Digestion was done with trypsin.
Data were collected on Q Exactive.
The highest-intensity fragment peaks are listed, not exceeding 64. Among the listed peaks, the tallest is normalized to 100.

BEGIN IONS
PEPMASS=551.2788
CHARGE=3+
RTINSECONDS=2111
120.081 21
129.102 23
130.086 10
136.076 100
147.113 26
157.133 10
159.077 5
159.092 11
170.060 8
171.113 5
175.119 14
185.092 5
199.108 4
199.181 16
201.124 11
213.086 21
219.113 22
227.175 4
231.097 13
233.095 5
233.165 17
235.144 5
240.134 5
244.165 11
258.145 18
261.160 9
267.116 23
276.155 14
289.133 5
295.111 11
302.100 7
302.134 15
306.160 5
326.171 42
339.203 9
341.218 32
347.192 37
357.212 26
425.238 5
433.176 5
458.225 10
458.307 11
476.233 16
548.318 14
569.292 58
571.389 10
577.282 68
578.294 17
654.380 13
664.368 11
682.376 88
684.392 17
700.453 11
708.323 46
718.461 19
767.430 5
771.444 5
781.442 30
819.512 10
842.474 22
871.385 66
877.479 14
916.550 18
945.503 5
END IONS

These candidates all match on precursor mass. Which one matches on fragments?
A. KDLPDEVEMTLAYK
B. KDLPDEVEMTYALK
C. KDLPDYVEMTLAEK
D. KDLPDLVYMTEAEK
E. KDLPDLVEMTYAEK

Choice D (KDLPDLVYMTEAEK). The b and y ion matches total 3 for A, 3 for B, 5 for C, 11 for D and 9 for E.

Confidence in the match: confident
What each peak is: 147.113 = y1; 276.155 = y2; 347.192 = y3; 476.233 = y4; 577.282 = y5; 708.323 = y6; 871.385 = y7; 357.212 = b3; 569.292 = b5; 682.376 = b6; 781.442 = b7; 129.102 = y1-H2O; 130.086 = y1-NH3; 258.145 = y2-H2O; 458.225 = y4-H2O; 339.203 = b3-H2O; 664.368 = b6-H2O; 654.380 = a6; 185.092 = PD-CO internal; 213.086 = PD internal; 231.097 = TE internal; 233.095 = MT internal; 267.116 = YM-CO internal; 295.111 = YM internal; 302.134 = TEA internal; 326.171 = DLP internal; 425.238 = PDLV internal; 433.176 = MTEA internal; 136.076 = imm Y